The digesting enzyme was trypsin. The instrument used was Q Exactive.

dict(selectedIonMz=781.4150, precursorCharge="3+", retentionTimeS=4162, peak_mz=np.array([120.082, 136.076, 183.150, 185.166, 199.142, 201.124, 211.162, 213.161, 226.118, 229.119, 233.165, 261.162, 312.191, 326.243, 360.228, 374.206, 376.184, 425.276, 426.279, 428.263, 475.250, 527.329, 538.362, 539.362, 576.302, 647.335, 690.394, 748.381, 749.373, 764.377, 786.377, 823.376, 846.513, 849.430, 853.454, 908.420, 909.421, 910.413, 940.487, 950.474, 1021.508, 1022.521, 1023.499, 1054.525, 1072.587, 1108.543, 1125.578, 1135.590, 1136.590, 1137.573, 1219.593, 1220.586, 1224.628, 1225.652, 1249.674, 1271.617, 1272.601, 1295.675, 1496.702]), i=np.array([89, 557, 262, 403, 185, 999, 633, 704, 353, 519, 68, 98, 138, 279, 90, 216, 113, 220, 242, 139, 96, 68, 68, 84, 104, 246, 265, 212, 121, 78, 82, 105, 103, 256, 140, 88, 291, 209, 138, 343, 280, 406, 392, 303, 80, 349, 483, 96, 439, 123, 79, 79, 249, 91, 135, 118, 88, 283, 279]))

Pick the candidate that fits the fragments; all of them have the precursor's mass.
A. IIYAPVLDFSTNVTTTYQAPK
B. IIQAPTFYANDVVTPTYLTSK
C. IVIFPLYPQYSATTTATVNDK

Chosen: C (IVIFPLYPQYSATTTATVNDK). In terms of matched b and y ions, the counts are 0 for A, 1 for B and 14 for C.

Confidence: firm, 99%
Identified fragments:
imm(F) 120.082
imm(Y) 136.076
a2 185.166
b2 213.161
y4-H2O 2+ 229.119
b3 326.243
int. VIF 360.228
int. PLY 374.206
y3 376.184
y4 475.250
y5 576.302
y6 647.335
y7 748.381
b7 846.513
y8 849.430
y9 950.474
y10 1021.508
y11 1108.543
y12 1271.617
y14 1496.702